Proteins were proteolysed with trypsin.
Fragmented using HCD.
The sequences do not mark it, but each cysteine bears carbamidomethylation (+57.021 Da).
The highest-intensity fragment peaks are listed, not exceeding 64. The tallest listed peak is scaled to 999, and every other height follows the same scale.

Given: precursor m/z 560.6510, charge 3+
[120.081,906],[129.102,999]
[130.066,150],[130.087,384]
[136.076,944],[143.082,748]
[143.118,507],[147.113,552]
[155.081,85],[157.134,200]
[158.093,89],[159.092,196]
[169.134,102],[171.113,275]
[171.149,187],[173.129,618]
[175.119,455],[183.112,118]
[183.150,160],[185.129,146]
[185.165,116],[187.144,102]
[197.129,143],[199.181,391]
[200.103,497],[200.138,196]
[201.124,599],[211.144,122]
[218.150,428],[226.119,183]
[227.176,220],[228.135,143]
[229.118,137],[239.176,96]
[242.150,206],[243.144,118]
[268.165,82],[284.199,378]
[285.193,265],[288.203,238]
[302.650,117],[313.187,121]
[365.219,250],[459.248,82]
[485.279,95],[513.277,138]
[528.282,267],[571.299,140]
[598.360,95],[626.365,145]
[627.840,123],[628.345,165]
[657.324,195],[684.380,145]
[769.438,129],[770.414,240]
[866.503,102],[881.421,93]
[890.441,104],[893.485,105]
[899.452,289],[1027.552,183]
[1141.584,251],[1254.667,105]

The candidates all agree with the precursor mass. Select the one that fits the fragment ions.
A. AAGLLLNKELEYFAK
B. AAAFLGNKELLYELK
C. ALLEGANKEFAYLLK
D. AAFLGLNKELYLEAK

Answer A: AAGLLLNKELEYFAK. Compare the matched b and y ions: 18 for A, 3 for B, 3 for C and 4 for D.

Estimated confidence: very high, 99%
Marked peaks: immonium F (120.081), y1-H2O (129.102), y1-NH3 (130.087), immonium Y (136.076), b2 (143.082), GL-CO internal (143.118), y1 (147.113), GL internal (171.113), y3++ (183.112), LL-CO internal (199.181), b3 (200.103), y2-H2O (200.138), y2-NH3 (201.124), y2 (218.150), LL internal (227.176), LN internal (228.135), AGL internal (242.150), NK internal (243.144), GLL internal (284.199), a4 (285.193), b4 (313.187), y3 (365.219), y4 (528.282), y9++ (571.299), y10++ (627.840), y10++ iso1 (628.345), y5 (657.324), y11++ (684.380), y13++ (769.438), y6 (770.414), y7 (899.452), y8 (1027.552), y9 (1141.584), y10 (1254.667)